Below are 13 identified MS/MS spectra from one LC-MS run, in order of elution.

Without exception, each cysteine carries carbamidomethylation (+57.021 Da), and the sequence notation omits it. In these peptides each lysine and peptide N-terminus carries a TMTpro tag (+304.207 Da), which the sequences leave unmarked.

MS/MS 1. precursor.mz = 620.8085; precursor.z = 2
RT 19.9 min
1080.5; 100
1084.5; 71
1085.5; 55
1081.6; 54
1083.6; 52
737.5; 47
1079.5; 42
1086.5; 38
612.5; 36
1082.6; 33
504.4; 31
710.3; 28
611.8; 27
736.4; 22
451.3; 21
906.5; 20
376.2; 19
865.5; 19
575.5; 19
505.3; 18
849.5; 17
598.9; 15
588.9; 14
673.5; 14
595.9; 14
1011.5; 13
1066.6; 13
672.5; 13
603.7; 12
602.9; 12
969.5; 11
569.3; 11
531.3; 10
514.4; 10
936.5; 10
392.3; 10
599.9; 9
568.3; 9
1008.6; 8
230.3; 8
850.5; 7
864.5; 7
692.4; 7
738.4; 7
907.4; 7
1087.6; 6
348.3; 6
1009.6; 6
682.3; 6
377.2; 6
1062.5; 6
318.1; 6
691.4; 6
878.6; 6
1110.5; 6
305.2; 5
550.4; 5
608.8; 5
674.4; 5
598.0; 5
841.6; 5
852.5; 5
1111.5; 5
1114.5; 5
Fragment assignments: 710.3 [b4], 611.8 [precursor-H2O 2+], 906.5 [b6], 849.5 [y7], 1066.6 [b7], 531.3 [y4], 392.3 [b1], 850.5 [y7 isotope], 692.4 [b4-H2O], 907.4 [b6 isotope], 682.3 [a4], 318.1 [y2-NH3], 691.4 [y5], 550.4 [b3]
Suggested sequence: SGTCPVCR, probability 90%
Modifications: only the fixed ones | Precursor mass error: -0.0 ppm | Residues the ladder does not order: G2-T3, P5-V6

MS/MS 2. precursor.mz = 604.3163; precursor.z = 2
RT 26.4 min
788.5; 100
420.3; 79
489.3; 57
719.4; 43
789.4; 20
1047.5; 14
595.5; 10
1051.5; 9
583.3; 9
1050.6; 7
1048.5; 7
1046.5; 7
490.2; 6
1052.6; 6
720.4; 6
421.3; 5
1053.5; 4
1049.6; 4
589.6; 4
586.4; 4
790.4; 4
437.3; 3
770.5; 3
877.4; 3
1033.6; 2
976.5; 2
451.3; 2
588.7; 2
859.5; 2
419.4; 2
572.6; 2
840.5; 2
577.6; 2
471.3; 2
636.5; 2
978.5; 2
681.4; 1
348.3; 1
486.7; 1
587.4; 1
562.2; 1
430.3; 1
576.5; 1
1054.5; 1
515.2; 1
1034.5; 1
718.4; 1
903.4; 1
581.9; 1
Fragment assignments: 788.5 [y8], 420.3 [b1], 489.3 [y5], 719.4 [b4], 789.4 [y8 isotope], 595.5 [precursor-H2O 2+], 490.2 [y5 isotope], 720.4 [b4 isotope], 421.3 [b1 isotope], 790.4 [b5], 770.5 [y8-H2O], 877.4 [b6], 1033.6 [b8], 976.5 [b7], 1034.5 [b8 isotope]
Suggested sequence: DPSDASVGR, probability 98%
Modifications: only the fixed ones | Precursor mass error: +1.3 ppm | Protein: Secretogranin-1 (Chgb, O35314) | Residues the ladder does not order: P2-D4

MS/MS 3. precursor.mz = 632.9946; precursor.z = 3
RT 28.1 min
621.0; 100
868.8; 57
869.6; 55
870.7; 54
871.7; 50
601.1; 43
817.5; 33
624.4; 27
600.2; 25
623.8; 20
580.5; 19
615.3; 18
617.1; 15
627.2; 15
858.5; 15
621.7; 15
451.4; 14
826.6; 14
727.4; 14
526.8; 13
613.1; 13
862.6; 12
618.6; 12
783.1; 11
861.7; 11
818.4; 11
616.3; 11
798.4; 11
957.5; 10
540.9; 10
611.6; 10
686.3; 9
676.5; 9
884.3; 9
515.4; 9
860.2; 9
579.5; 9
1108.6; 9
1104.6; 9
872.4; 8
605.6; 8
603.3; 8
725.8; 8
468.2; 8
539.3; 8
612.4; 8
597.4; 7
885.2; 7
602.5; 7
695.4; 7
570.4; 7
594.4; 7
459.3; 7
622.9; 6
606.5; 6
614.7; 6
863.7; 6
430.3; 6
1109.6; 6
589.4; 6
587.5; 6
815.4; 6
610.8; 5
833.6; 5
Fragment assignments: 817.5 [y8], 580.5 [b7-H2O 2+], 615.3 [y6-H2O], 627.2 [precursor-H2O 3+], 826.6 [b12 2+], 783.1 [b11 2+], 818.4 [y8 isotope], 540.9 [b6 2+], 676.5 [b9 2+], 725.8 [b10 2+], 459.3 [b5 2+], 430.3 [y4-NH3], 589.4 [b7 2+]
Suggested sequence: RAPQCYPSSVNSAR, probability 99%
Modifications: only the fixed ones | Precursor mass error: +1.2 ppm | Protein: CCR4-NOT transcription complex subunit 10 (Cnot10, Q5XIA4) | Residues the ladder does not order: R1-C5, A13-R14

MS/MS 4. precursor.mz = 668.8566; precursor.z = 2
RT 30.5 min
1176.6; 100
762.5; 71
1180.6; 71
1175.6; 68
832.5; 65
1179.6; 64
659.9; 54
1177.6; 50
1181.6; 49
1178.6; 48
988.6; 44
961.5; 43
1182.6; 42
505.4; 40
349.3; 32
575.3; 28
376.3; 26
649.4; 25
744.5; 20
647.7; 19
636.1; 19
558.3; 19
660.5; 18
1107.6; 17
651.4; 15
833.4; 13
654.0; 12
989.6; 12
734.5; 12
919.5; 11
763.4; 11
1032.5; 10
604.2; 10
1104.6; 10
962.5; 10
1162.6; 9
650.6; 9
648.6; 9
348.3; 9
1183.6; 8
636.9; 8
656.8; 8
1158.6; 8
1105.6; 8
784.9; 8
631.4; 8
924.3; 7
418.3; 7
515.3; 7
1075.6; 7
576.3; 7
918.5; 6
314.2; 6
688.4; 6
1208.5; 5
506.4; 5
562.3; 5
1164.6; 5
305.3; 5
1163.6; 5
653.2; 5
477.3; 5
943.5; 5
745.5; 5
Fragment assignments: 762.5 [b5], 832.5 [y8], 659.9 [precursor-H2O 2+], 988.6 [b7], 961.5 [y9], 505.4 [b2], 349.3 [y3], 575.3 [y5], 376.3 [b1], 649.4 [b4], 744.5 [b5-H2O], 558.3 [y5-NH3], 833.4 [y8 isotope], 989.6 [b7 isotope], 734.5 [a5], 763.4 [b5 isotope], 962.5 [y9 isotope], 1162.6 [b9], 348.3 [a1], 631.4 [b4-H2O], 1075.6 [b8], 576.3 [y5 isotope], 688.4 [y6], 506.4 [b2 isotope], 562.3 [b3], 1163.6 [b9 isotope], 477.3 [a2], 943.5 [y9-H2O], 745.5 [b5-H2O isotope]
Suggested sequence: AEGSLPESSR, probability 99%
Modifications: only the fixed ones | Precursor mass error: +2.4 ppm | Protein: Angiotensin-converting enzyme (Ace, P47820) | Residues the ladder does not order: P6-E7

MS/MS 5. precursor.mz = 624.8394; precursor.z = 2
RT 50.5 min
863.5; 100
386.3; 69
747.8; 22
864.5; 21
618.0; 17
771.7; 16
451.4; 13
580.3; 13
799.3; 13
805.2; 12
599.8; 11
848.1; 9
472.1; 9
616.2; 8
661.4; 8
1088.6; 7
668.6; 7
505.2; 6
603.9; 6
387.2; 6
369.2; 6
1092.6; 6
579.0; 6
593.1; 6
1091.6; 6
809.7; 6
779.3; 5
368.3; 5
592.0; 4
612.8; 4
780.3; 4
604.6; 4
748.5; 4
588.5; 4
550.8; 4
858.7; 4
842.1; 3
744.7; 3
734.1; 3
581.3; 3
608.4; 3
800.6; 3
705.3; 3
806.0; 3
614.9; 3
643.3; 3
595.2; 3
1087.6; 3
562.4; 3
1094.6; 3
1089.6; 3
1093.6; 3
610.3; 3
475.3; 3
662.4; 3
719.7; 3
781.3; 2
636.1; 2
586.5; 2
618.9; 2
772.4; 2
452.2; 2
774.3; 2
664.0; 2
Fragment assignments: 863.5 [b5], 386.3 [y3], 864.5 [b5 isotope], 616.2 [precursor-H2O 2+], 661.4 [y5], 387.2 [y3 isotope], 369.2 [y3-NH3], 368.3 [y3-H2O], 748.5 [b4], 588.5 [b3], 643.3 [y5-H2O], 475.3 [b2], 662.4 [y5 isotope], 774.3 [y6]
Suggested sequence: GLLCDPNR, probability 90%
Modifications: only the fixed ones | Precursor mass error: +2.0 ppm | Protein: Melanotransferrin (Meltf, A6IRV3) | Residues the ladder does not order: G1-L2, P6-R8

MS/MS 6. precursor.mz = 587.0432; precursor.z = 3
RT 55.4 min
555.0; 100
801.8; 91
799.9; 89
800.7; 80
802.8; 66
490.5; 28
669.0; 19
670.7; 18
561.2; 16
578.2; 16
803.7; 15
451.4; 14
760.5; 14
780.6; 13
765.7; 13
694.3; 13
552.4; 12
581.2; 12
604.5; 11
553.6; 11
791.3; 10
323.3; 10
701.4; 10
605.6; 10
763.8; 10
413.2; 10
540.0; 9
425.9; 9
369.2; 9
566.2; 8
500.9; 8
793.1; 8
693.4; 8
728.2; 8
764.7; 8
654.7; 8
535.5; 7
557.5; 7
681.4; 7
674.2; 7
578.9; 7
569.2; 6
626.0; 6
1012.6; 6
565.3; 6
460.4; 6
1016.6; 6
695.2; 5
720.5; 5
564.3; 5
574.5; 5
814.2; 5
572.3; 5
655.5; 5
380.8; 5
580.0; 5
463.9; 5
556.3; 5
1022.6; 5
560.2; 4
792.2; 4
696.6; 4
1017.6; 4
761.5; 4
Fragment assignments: 490.5 [b3 2+], 451.4 [y1], 780.6 [y4], 552.4 [y2], 581.2 [precursor-H2O 3+], 604.5 [b5 2+], 540.0 [b4 2+], 425.9 [b2 2+], 681.4 [y3], 1022.6 [y6]
Suggested sequence: KIEVETK, probability 90%
Modifications: only the fixed ones | Precursor mass error: +0.3 ppm | Protein: Activating signal cointegrator 1 complex subunit 1 (Ascc1, G3V619) | Residues the ladder does not order: none

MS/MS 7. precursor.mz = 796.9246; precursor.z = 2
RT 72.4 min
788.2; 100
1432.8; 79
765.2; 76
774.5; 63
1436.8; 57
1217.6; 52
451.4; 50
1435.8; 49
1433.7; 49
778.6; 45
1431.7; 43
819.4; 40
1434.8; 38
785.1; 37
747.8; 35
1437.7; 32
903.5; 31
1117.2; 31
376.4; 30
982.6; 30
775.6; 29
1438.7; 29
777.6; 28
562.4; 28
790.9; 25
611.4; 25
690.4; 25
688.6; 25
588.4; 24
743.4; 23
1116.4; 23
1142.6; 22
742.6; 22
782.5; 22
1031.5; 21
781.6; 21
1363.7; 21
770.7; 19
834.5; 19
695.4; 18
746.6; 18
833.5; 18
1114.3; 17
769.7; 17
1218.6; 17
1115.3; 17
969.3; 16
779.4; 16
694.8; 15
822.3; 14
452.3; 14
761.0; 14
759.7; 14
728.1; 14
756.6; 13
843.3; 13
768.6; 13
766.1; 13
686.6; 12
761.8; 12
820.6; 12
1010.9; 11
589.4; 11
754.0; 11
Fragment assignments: 788.2 [precursor-H2O 2+], 774.5 [y3], 1217.6 [y6], 451.4 [y1], 819.4 [b4], 903.5 [y4], 376.4 [b1], 982.6 [b5], 775.6 [y3 isotope], 562.4 [b2], 611.4 [y2], 690.4 [b3], 1142.6 [b6], 1031.5 [y5], 1218.6 [y6 isotope], 820.6 [b4 isotope]
Suggested sequence: AWQEYCK, probability 99%
Modifications: only the fixed ones | Precursor mass error: +2.0 ppm | Protein: Delta(14)-sterol reductase TM7SF2 (Tm7sf2, A6HZC6) | Residues the ladder does not order: none

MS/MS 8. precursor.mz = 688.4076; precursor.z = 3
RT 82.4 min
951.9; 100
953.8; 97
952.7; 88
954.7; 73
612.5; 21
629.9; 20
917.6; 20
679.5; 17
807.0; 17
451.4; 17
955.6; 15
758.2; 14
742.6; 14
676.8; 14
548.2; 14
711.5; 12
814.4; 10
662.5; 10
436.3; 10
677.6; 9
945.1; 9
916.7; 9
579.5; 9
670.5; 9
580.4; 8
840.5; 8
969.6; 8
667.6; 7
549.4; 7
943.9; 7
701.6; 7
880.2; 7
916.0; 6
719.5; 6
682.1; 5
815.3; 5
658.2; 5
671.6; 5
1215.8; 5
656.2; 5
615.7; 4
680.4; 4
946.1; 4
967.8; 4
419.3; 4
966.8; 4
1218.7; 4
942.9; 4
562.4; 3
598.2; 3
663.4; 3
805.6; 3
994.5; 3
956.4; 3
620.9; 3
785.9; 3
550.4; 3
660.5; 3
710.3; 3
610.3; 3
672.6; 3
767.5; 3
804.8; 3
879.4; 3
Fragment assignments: 612.5 [b5 2+], 807.0 [b8 2+], 451.4 [y1], 758.2 [y7 2+], 742.6 [b7 2+], 676.8 [b6 2+], 548.2 [b4 2+], 711.5 [y3], 814.4 [y8 2+], 662.5 [b3], 436.3 [b1], 580.4 [y2], 840.5 [y4], 969.6 [y5], 701.6 [y6 2+], 562.4 [y2-H2O], 663.4 [b3 isotope]
Suggested sequence: MILKEEMEK, probability 99%
Modifications: only the fixed ones | Precursor mass error: +1.0 ppm | Residues the ladder does not order: none

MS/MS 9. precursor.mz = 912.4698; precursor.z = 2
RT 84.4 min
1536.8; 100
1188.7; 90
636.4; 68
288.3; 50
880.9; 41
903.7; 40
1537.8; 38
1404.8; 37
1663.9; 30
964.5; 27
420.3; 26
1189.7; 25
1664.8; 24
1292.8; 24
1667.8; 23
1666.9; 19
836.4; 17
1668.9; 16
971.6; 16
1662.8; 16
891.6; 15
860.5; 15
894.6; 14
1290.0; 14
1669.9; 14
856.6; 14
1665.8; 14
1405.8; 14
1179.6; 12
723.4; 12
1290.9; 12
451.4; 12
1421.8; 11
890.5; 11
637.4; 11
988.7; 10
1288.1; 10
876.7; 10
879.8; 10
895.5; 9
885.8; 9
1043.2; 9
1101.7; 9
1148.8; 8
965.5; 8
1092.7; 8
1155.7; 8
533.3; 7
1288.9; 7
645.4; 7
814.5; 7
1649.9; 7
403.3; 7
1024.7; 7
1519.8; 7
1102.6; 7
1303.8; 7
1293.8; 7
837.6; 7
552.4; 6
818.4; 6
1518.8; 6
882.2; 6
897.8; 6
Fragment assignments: 1536.8 [b11], 1188.7 [y10], 636.4 [b3], 288.3 [y2], 903.7 [precursor-H2O 2+], 1537.8 [b11 isotope], 1404.8 [y12], 964.5 [b6], 420.3 [b1], 1189.7 [y10 isotope], 1292.8 [b9], 836.4 [b5], 971.6 [y8-NH3], 860.5 [y7], 1405.8 [y12 isotope], 1179.6 [b8], 723.4 [b4], 1421.8 [b10], 637.4 [b3 isotope], 988.7 [y8], 1101.7 [y9], 965.5 [b6 isotope], 645.4 [y5], 1649.9 [b12], 403.3 [y3], 1519.8 [b11-NH3], 1102.6 [y9 isotope], 1303.8 [y11], 1293.8 [b9 isotope], 837.6 [b5 isotope], 818.4 [b5-H2O], 1518.8 [b11-H2O]
Suggested sequence: DTDSLQSQIEDIR, probability 99%
Modifications: only the fixed ones | Precursor mass error: +0.9 ppm | Protein: Microtubule-actin cross-linking factor 1 (Macf1, D3ZHV2) | Residues the ladder does not order: S7-Q8

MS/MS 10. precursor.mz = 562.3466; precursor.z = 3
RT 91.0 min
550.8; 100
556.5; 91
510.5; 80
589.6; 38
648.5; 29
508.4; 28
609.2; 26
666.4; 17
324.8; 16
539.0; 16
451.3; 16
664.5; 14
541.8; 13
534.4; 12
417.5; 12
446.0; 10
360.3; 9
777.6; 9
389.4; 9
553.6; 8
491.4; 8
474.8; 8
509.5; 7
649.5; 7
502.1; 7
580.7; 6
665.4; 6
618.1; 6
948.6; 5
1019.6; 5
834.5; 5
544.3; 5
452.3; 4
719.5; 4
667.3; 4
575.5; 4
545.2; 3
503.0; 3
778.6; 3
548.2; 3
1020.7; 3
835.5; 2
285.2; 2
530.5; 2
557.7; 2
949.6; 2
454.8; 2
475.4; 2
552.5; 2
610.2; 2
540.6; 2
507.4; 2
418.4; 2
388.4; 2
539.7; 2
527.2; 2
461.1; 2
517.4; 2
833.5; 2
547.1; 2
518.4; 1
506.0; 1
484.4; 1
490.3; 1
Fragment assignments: 556.5 [precursor-H2O 3+], 510.5 [b7 2+], 589.6 [b9 2+], 648.5 [y4-H2O], 508.4 [y2], 609.2 [b10-H2O 2+ or y10-NH3 2+], 666.4 [y4], 539.0 [b8 2+], 451.3 [y1], 664.5 [b3], 446.0 [y7-H2O 2+], 360.3 [y5-H2O 2+], 777.6 [b4], 389.4 [b4 2+], 491.4 [y2-NH3], 509.5 [y2 isotope], 665.4 [b3 isotope], 948.6 [b6], 1019.6 [b7], 834.5 [b5], 719.5 [y5-H2O], 667.3 [y4 isotope], 778.6 [b4 isotope], 1020.7 [b7 isotope], 835.5 [b5 isotope], 949.6 [b6 isotope], 454.8 [y7 2+]
Suggested sequence: FLVIGNAGTGK, probability 99%
Modifications: only the fixed ones | Precursor mass error: +0.6 ppm | Protein: Ras-related protein Rab-4A (Rab4a, P05714) | Residues the ladder does not order: F1-V3

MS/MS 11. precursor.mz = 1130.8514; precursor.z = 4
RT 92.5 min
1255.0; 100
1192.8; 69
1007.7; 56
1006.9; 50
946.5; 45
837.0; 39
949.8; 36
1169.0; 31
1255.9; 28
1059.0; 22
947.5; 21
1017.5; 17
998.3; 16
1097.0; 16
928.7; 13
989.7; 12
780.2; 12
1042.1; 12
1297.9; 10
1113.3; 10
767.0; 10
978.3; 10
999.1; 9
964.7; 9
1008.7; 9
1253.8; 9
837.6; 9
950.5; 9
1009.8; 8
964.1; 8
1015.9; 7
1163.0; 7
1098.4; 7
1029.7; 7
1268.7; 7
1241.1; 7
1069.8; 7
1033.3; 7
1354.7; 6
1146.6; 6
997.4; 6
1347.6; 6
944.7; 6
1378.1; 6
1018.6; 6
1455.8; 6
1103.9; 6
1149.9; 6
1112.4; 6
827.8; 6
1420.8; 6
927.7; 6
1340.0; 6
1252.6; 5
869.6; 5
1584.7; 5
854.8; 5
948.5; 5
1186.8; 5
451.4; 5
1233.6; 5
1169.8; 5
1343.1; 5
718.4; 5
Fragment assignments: 1255.0 [b17 2+], 1006.9 [y18 2+], 946.5 [y8], 837.0 [b17 3+], 1169.0 [b26 3+], 1059.0 [b23 3+], 947.5 [y8 isotope], 1017.5 [y9], 998.3 [y18-H2O 2+ or y18-NH3 2+], 1097.0 [b24 3+], 928.7 [b11 2+], 780.2 [b8 2+], 1297.9 [y23 2+], 978.3 [b21 3+], 964.1 [b12 2+], 1029.7 [b6], 1069.8 [b14 2+], 1146.6 [y10], 1347.6 [y12], 1018.6 [y9 isotope], 1149.9 [b15 2+], 1233.6 [y11], 718.4 [y6]
Suggested sequence: RVEIQVPKPAEAPNCPLPPQTLENSEAPMSQLQSR, probability 98%
Modifications: only the fixed ones | Precursor mass error: -1.1 ppm | Residues the ladder does not order: R1-V6, P7-K8, P9-E11, P13-N14, P16-L17, P18-T21, L22-E23, P28-M29, S30-R35

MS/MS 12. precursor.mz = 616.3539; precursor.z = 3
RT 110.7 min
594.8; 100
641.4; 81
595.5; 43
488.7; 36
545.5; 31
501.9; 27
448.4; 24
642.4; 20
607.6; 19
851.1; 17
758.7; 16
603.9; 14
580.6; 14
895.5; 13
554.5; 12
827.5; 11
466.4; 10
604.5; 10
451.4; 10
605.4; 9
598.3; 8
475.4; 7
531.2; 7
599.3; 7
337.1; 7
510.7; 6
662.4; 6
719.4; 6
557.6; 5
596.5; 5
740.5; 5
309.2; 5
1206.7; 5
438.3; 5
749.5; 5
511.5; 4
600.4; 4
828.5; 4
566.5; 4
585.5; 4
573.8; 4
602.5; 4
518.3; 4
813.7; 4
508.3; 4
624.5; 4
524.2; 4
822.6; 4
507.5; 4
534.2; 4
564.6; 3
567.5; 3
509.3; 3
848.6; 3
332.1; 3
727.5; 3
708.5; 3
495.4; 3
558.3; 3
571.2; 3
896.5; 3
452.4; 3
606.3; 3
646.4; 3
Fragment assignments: 594.8 [b9-H2O 2+], 641.4 [y6], 545.5 [b8-H2O 2+], 501.9 [b7-H2O 2+], 642.4 [y6 isotope], 851.1 [b14 2+], 758.7 [b12 2+], 603.9 [b9 2+], 554.5 [b8 2+], 827.5 [y8], 740.5 [y7], 1206.7 [b9], 828.5 [y8 isotope], 822.6 [b13 2+], 507.5 [b2], 848.6 [b5], 332.1 [y3]
Suggested sequence: TTIDLTASVPLVQGQ, probability 90%
Modifications: only the fixed ones | Precursor mass error: +1.4 ppm | Protein: Pyridoxal phosphate homeostasis protein (Plpbp, A0ABK0LN13) | Residues the ladder does not order: T1-T2, I3-L5, T6-A7, P10-V12

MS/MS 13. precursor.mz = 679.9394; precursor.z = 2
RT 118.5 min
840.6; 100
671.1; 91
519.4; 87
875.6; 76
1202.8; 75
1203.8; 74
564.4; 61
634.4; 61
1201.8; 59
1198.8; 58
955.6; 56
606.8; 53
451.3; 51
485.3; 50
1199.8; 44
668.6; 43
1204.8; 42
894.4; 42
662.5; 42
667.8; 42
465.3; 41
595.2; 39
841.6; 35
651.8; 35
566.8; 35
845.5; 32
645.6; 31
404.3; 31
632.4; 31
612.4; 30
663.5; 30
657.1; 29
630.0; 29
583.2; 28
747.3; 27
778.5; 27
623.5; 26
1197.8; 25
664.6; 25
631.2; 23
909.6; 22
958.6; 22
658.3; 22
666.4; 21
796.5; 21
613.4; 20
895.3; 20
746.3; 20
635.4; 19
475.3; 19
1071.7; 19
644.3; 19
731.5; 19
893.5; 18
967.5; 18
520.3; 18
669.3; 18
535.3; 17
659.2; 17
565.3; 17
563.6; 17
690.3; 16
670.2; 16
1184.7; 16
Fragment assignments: 840.6 [y7], 671.1 [precursor-H2O 2+], 519.4 [b2], 955.6 [y8], 841.6 [y7 isotope], 845.5 [b5], 404.3 [b1], 632.4 [b3], 958.6 [b6], 1071.7 [b7], 731.5 [b4], 520.3 [b2 isotope], 1184.7 [b8]
Suggested sequence: VDIVNLLLR, probability 99%
Modifications: only the fixed ones | Precursor mass error: +1.8 ppm | Protein: Ribonuclease L (2',5'-oligoisoadenylate synthetase-dependent) (Rnasel, A6ICV9) | Residues the ladder does not order: none

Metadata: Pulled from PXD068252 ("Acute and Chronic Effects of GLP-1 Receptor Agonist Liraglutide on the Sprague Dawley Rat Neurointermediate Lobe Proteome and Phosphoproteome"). The sample comes from Rattus norvegicus. The sample: material: neurointermediate lobe of pituitary; strain: Sprague Dawley; fraction: 10. The digestion used trypsin. Fragmentation was carried out by CID, with Orbitrap Fusion Lumos as the instrument. Fragment masses are of low resolution, good to about 0.5 m/z.